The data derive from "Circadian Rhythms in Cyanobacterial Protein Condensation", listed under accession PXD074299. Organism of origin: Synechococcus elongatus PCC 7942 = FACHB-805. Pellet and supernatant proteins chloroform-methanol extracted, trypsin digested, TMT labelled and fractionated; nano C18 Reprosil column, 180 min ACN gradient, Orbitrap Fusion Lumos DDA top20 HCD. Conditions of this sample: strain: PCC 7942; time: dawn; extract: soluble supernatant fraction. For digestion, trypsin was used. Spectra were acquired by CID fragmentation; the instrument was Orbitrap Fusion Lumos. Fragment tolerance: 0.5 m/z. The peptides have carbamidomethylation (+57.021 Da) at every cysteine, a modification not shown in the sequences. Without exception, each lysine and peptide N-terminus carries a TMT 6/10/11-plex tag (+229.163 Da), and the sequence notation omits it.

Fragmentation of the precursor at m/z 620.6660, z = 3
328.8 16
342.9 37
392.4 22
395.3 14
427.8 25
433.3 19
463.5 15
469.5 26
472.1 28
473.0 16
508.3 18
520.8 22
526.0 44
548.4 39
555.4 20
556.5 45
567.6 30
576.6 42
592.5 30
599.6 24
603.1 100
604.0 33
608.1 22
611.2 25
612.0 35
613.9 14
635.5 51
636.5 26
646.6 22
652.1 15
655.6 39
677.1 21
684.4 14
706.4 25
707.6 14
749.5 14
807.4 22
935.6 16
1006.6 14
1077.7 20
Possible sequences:
1. SETHVAADALQIGYR, probability 99%
Chemical formula: C78[13C]4H131N22[15N]O26
Theoretical neutral mass: 1858.9740 Da
Backbone bonds with an ion: 8 of 14
Precursor neutral mass: 1858.976 Da
Stretches of unproven order: S1-H4, L10-Q11, G13-R15
Matched peaks: 342.9 b4²⁺, 392.4 b5²⁺, 395.3 y3, 427.8 b6²⁺, 463.5 b7²⁺, 508.3 y4, 520.8 b8²⁺, 556.5 b9²⁺, 677.1 b11²⁺, 684.4 b4, 749.5 y6, 935.6 y8, 1006.6 y9, 1077.7 y10